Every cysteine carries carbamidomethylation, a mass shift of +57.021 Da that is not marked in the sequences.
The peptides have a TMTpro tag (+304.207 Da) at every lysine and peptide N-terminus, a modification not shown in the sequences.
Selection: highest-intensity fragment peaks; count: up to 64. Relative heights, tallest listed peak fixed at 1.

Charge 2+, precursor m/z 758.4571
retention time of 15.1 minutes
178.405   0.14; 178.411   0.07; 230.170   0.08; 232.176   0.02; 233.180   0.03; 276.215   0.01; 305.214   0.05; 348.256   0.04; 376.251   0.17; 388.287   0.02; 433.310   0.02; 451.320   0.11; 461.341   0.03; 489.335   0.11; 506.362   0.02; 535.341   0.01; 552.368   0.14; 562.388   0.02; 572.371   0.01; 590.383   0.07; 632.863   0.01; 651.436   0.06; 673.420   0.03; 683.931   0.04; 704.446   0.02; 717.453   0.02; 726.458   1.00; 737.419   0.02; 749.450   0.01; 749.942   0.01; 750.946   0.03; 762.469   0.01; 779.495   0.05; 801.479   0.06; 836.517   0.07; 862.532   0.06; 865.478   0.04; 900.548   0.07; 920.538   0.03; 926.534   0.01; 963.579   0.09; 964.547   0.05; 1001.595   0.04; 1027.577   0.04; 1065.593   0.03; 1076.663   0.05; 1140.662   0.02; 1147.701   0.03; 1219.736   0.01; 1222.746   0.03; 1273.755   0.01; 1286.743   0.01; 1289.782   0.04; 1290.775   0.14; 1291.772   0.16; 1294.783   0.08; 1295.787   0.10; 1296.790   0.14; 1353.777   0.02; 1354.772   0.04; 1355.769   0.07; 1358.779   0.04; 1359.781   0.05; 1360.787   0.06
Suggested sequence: AITM[Oxidation]QVTK - 0.99
PTMs: oxidation on M4; Molecular formula: C54[13C]14H120N12[15N]4O19S; Theoretical neutral mass: 1514.8987 Da; Error: +0.6 ppm; Share of listed intensity explained: 61%; Cleavages seen: 7 of 7; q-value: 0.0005; Protein: ATP-dependent DNA helicase Q1 (RECQL, P46063); Species: Homo sapiens; Termini: one end was not made by the enzyme; Order not shown by the fragments: none
Peaks accounted for:
parent-CH4SO^2: 726.46
b1: 376.25
y2: 552.37
b2: 489.34
y1: 451.32
y6-CH4SO: 963.58
b6-CH4SO: 900.55
b3: 590.38
b5-CH4SO: 801.48
y3: 651.44
y5-CH4SO: 862.53
whole tag: 305.21
y4: 779.50
b6: 964.55
y7-CH4SO: 1076.66
b5: 865.48
a1: 348.26
y6: 1027.58
b7-CH4SO: 1001.60
b4-CH4SO: 673.42
a2: 461.34
b7: 1065.59
y7: 1140.66
b4: 737.42
a3: 562.39
y1-H2O: 433.31
y4-NH3: 762.47
b3-H2O: 572.37
parent-H2O^2: 749.45
y5: 926.53
parent-NH3^2: 749.94
y2-NH3: 535.34

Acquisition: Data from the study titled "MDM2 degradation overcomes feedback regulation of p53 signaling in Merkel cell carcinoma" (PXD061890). Taxonomy: Homo sapiens. Enzyme: trypsin. These are HCD spectra acquired on Orbitrap Fusion Lumos.